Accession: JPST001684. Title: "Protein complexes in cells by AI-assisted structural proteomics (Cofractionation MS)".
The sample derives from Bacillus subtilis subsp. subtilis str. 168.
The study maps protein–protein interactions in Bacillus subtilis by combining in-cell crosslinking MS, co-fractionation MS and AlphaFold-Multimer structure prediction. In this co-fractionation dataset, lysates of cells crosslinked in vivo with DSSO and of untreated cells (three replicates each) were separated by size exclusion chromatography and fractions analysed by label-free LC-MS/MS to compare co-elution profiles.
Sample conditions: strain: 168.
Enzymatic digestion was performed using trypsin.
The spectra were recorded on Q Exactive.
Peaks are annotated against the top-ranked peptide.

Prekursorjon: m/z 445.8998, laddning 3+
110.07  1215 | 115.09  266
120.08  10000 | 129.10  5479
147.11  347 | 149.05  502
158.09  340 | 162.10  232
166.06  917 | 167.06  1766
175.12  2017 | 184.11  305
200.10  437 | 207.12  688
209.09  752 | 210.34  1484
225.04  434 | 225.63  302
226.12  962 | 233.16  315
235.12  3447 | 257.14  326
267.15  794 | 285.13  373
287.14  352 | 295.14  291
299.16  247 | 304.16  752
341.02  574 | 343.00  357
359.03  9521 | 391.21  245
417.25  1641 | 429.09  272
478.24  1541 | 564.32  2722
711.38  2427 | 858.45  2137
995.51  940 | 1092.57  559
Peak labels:
mz,ion
175.12,y1 +R
304.16,y2 +E
417.25,y3 +L
564.32,y4 +F
711.38,y5 +F
858.45,y6 +F
995.51,y7 +H
1092.57,y8 +P
478.24,b4
158.09,y1-NH3
287.14,y2-NH3
226.12,b2-H2O
207.12,internal PH-CO
235.12,internal PH
257.14,internal HF-CO
267.15,internal FF-CO
285.13,internal HF
295.14,internal FF
110.07,immonium H
120.08,immonium F
Rank 1: DKPHFFFLER - secure
PTMs: none
Precursor error: +0.3 ppm
Share of listed intensity explained: 58%
Protein match: Uncharacterized oxidoreductase YrbE (yrbE, O05389)
Location: 273-282
Species: Bacillus subtilis
Observed mass: 1334.678 Da
Residues whose order the peaks leave open: D1-K2